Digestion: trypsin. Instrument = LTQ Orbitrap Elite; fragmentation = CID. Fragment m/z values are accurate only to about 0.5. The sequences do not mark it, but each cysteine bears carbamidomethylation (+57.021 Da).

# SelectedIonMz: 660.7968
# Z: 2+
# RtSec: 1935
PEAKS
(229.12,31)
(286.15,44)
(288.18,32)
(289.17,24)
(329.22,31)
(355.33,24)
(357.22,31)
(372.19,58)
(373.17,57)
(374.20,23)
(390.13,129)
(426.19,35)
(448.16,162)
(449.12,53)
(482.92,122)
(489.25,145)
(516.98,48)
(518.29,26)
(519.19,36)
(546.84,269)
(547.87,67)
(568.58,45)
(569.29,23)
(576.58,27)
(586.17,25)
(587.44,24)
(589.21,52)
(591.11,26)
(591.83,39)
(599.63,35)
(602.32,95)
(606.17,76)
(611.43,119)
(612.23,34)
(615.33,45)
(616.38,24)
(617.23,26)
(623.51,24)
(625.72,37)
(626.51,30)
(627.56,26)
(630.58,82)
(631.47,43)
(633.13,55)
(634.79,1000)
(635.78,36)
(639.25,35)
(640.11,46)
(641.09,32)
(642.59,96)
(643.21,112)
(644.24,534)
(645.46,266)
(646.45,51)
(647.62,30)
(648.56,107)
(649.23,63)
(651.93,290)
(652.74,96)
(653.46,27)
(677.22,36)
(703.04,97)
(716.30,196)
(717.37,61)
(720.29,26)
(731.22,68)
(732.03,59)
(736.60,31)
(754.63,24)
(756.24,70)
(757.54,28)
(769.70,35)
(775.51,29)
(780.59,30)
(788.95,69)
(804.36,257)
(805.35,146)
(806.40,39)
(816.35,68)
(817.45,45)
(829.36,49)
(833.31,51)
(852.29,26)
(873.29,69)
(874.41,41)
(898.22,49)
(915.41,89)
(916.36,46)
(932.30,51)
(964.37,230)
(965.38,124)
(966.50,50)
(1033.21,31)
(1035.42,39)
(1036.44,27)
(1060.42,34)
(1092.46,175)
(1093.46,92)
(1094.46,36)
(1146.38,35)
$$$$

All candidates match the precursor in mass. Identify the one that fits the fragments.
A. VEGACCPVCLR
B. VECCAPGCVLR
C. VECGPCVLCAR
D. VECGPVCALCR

Choice A (VEGACCPVCLR). Tally of matched b and y ions: 19 for A, 9 for B, 10 for C and 11 for D.

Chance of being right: 99%
Peak annotations: 288.18 y2, 448.16 y3, 644.24 y5, 804.36 y6, 964.37 y7, 482.92 y7^2+, 1035.42 y8, 1092.46 y9, 546.84 y9^2+, 611.43 y10^2+, 229.12 b2, 286.15 b3, 357.22 b4, 677.22 b6, 873.29 b8, 1146.38 b10, 602.32 y10-H2O^2+, 756.24 b7-H2O, 329.22 a4, 651.93 precursor-H2O^2+, 449.12 y3 M+1, 805.35 y6 M+1, 874.41 b8 M+1, 965.38 y7 M+1, 1036.44 y8 M+1, 1093.46 y9 M+1